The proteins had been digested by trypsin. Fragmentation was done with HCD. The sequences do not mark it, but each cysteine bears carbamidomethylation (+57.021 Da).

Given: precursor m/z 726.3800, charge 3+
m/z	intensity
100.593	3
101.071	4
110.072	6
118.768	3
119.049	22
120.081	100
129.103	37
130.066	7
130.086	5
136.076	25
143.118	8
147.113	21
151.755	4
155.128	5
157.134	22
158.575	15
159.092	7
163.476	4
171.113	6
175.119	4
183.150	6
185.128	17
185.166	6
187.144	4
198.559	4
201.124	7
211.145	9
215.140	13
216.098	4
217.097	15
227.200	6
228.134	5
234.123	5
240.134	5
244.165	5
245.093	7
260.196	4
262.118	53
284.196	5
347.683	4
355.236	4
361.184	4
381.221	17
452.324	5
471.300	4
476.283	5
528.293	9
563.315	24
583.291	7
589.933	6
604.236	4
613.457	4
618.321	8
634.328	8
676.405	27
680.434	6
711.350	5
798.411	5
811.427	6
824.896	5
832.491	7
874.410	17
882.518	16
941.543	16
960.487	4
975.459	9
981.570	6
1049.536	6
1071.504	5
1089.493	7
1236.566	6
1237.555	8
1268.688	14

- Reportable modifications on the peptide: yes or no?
  No, none to report.

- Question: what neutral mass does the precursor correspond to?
  Evaluating 3 × (m/z − 1.00728) gives 2176.118 Da.

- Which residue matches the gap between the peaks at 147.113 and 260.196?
  Subtraction gives 113.083, which matches the residue mass of leucine or isoleucine (L/I) (113.084).

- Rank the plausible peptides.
  FNVEKPLIFNTYQCYLK
Confidence in the match: high, 99%
Could also be: -

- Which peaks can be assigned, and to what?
    120.081 immonium F
  262.118 b2
  129.103 y1-H2O
  136.076 immonium Y
  147.113 y1
  874.410 y6
  941.543 b8
  975.459 y7
  211.145 int(PL)
  618.321 b5
  1089.493 y8
  245.093 b2-NH3
  583.291 y4
  1236.566 y9
  811.427 b7-NH3
  183.150 int(PL-CO)
  130.086 y1-NH3
  711.350 y5
  234.123 a2
  452.324 int(KPLI)
  1071.504 y8-H2O
  361.184 b3
  216.098 int(NT)
  260.196 y2
  101.071 immonium Q

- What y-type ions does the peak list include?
  y1, y2, y4, y5, y6, y7, y8 and y9.